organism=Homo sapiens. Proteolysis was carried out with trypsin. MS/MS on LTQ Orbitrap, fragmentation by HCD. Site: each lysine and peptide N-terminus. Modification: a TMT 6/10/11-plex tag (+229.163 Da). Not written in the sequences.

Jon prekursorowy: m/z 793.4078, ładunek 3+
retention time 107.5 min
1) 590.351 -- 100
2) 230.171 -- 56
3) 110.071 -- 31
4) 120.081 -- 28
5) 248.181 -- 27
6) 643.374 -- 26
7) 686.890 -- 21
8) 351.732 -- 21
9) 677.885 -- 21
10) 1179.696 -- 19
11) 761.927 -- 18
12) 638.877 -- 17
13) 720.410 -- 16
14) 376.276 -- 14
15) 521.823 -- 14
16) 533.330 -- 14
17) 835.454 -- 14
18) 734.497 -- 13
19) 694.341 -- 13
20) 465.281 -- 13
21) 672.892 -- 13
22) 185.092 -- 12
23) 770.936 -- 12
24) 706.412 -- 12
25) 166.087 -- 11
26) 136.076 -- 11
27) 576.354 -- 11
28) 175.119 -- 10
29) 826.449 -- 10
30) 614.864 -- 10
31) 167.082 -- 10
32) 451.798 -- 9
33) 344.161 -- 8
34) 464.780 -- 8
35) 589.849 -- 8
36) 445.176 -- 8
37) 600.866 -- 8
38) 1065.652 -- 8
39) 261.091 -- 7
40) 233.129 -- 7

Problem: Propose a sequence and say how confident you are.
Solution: FKPAYNPYTEPSMEVF
P(correct): 99%

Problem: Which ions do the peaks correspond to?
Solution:
120.081: imm F
136.076: imm Y
166.087: y1
167.082: int PS-H2O
185.092: int PS
230.171: whole tag
261.091: int ME
445.176: int EPSM
451.798: b4^2+
533.330: b5^2+
590.351: b6^2+
638.877: b7^2+
720.410: b8^2+
734.497: b2
761.927: b9-H2O^2+
770.936: b9^2+
826.449: b10-H2O^2+
835.454: b10^2+
1065.652: b5
1179.696: b6

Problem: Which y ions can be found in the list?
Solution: y1.